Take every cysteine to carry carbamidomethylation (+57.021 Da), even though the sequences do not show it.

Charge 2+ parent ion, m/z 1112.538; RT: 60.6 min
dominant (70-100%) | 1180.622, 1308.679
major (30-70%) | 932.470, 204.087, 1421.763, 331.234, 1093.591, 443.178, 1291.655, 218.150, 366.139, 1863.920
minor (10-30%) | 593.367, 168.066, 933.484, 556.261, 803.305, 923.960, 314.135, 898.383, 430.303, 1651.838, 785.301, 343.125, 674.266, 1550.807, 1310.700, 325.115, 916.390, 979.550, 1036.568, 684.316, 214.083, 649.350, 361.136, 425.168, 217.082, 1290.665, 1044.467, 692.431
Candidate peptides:
1) GSSEPDTEIQSGGGTEVYVLAK (secure, 99%)
Modifications: none
Monoisotopic mass: 2223.0543 Da
Bonds covered: 13 of 21
Order not fixed by the main ion series: G1-E4, P5-T7, G14-E16, A21-K22
Assigned peaks:
214.08 → b3-H2O
217.08 → internal SE
218.15 → y2
314.14 → internal SEP
331.23 → y3
343.13 → b4-H2O
361.14 → b4
430.30 → y4
443.18 → internal EPDT
556.26 → internal PDTEI
593.37 → y5
674.27 → b7
684.32 → internal PDTEIQ
692.43 → y6
785.30 → b8-H2O
803.31 → b8
898.38 → b9-H2O
916.39 → b9
923.96 → y18-NH3++
932.47 → y18++
979.55 → y9
1036.57 → y10
1093.59 → y11
1180.62 → y12
1290.67 → y13-H2O
1291.66 → y13-NH3
1308.68 → y13
1421.76 → y14
1550.81 → y15
1863.92 → y18

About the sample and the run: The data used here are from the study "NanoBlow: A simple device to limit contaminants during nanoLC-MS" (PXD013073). The sample originates from Mus musculus. Recorded for this sample: material: brain tryptic digest; dose: 100 ng peptide injected. The proteins were cleaved with trypsin. Instrument: Q Exactive, HCD.